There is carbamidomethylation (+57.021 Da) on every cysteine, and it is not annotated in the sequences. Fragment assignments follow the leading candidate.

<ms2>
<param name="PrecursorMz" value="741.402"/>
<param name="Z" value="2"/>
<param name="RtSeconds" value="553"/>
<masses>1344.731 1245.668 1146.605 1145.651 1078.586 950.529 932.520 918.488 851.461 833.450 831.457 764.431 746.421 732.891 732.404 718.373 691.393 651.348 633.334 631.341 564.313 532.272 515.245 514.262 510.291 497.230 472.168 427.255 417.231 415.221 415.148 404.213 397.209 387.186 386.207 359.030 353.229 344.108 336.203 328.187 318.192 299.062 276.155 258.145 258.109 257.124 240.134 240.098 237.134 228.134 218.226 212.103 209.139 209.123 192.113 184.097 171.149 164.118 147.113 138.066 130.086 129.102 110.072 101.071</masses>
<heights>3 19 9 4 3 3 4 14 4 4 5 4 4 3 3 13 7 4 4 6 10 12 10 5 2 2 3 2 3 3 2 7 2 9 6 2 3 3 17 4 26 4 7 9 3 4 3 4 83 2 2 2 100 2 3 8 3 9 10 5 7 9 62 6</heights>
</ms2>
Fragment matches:
147.113,y1
276.155,y2
404.213,y3
532.272,y4
631.341,y5
718.373,y6
831.457,y7
918.488,y8
1146.605,y9
1245.668,y10
1344.731,y11
237.134,b2
336.203,b3
564.313,b4
651.348,b5
764.431,b6
851.461,b7
950.529,b8
1078.586,b9
129.102,y1-H2O
130.086,y1-NH3
258.145,y2-H2O
386.207,y3-H2O
387.186,y3-NH3
514.262,y4-H2O
515.245,y4-NH3
318.192,b3-H2O
633.334,b5-H2O
746.421,b6-H2O
833.450,b7-H2O
417.231,b7-H2O++
932.520,b8-H2O
209.139,a2
732.891,p-NH3++
228.134,int. VQ
240.098,int. QE-H2O
257.124,int. QQ
258.109,int. QE
328.187,int. VK(+100.02)
397.209,int. VK(+100.02)S-H2O
415.221,int. VK(+100.02)S
427.255,int. VVK(+100.02)
101.071,Imm-Q
110.072,Imm-H
First choice: HVVK(+100.02)SISVQQEK 99%
Modifications: succinylation on K4; Theoretical neutral mass: 1480.7886 Da; Backbone bonds with an ion: 11 of 11; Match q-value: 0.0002; Protein match: ATP synthase peripheral stalk subunit b, mitochondrial (Atp5pb, Q9CQQ7)

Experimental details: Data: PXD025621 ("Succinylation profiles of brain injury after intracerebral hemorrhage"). Sample: Mus musculus. The study asks how lysine succinylation of brain proteins changes after intracerebral hemorrhage in mice. Hemorrhage was induced by collagenase injection into the left striatum, with saline-injected sham controls. Brain tissue was taken 3 days later for label-free quantitative succinylproteomics, with three biological replicates per group. Experimental condition: strain: C57BL/6; material: brain tissue; treatment: sham (saline injection); time: 3 days after surgery; extract: succinyllysine-enriched peptides. Protease for the digest: trypsin. Spectra were acquired by HCD fragmentation; the instrument was Q Exactive HF.